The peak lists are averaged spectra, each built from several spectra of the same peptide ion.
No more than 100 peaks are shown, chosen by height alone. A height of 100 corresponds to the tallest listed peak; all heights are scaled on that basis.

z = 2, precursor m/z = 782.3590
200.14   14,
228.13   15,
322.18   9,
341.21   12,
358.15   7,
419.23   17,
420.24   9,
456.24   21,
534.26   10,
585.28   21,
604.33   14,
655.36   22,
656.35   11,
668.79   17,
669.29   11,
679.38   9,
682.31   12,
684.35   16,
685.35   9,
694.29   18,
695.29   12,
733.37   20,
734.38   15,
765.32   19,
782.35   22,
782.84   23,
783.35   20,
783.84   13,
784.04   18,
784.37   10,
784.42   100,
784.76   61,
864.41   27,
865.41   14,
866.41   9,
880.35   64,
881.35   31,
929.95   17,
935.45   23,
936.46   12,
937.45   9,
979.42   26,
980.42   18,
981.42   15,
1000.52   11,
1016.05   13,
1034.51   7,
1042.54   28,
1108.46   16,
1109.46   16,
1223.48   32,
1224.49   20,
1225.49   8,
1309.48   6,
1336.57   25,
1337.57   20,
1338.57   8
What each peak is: a(2)+ 200.14, b(2)+ 228.13, y(2)+ 322.18, b(3)+ 341.21, int. LDE 358.15, y(3)+ 419.23, y(3)+ 13C 420.24, b(4)+ 456.24, y(4)+ 534.26, b(5)+ 585.28, a(6)+ 656.35, y(11)++ 668.79, y(11)++ 13C 669.29, b(6)+ 684.35, b(6)+ 13C 685.35, y(5)+ 694.29, y(5)+ 13C 695.29, y(6)+ 765.32, prec++ 782.35, prec++ 13C 782.84, prec++ 13C2 783.35, y(7)+ 880.35, y(7)+ 13C 881.35, y(8)+ 979.42, y(8)+ 13C 980.42, y(8)+ 13C2 981.42, y(9)+ 1108.46, y(9)+ 13C 1109.46, y(10)+ 1223.48, y(10)+ 13C 1224.49, y(10)+ 13C2 1225.49, y(11)+ 1336.57, y(11)+ 13C 1337.57, y(11)+ 13C2 1338.57
Plausible peptides:
  NILDEVDAC(cam)DPFR [99%]
PTMs: carbamidomethylation on C9 | Chemical formula: C66H102N18O24S | Monoisotopic mass: 1562.7035 Da | Explained intensity: 57% | Backbone bonds with an ion: 10 of 12

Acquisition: The sample derives from Zea mays. The experiment used CID for fragmentation.